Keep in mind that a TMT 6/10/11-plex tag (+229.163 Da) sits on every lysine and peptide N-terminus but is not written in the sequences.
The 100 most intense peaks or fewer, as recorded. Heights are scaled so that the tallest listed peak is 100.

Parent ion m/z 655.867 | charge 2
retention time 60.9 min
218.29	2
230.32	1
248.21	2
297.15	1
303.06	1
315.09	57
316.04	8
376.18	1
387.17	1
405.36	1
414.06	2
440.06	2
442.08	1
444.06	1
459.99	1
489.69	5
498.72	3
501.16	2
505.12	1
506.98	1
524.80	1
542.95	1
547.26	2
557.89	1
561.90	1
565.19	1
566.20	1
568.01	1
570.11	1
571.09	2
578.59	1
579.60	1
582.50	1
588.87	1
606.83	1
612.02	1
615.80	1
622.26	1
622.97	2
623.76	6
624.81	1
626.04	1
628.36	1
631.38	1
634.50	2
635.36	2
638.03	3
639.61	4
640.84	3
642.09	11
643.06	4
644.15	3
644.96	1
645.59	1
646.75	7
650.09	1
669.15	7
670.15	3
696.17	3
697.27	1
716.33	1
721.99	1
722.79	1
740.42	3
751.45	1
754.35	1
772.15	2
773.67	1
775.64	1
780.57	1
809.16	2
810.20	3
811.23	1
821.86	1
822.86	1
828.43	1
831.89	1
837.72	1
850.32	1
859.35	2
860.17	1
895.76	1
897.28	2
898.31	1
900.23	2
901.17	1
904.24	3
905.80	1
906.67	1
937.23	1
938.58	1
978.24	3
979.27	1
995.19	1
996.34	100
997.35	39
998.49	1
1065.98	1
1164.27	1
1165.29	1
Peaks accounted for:
315.09	y3 +PAQ
501.16	y5 +SV
669.15	y7 +PA
642.09	b5
810.20	b7 +PA
897.28	b8 +S
996.34	b9 +V
978.24	b9-H2O
646.75	p-H2O^2+
643.06	b5 iso1
670.15	y7 iso1
811.23	b7 iso1
898.31	b8 iso1
979.27	b9-H2O iso1
997.35	b9 iso1
Proposed sequence: AQAAAPASVPAQ
Est. probability: 0.99
Calculated mass: 1309.7193 Da; Cleavages seen: 4 of 11; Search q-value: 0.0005; Protein match: Large ribosomal subunit protein eL29 (RPL29, P47914); Protein positions: 135-146; Species: Homo sapiens; Peptide ends: one end was not made by the enzyme; Order taken from the database: A1-A5, P6-A7, P10-Q12

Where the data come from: Sample organism: Homo sapiens. Recorded for this sample: strain: WM3918; material: melanoma cells; genotype: CRKL overexpression; extract: anti-V5 immunoprecipitation; multiplexed groups: V5-tagged CRKL bait (6 replicates) and untagged CRKL control (5 replicates). The protease here was trypsin. The peptide ions were fragmented by CID; the mass spectrometer was Orbitrap Fusion Lumos. The fragment scans are low resolution (about ±0.5 m/z).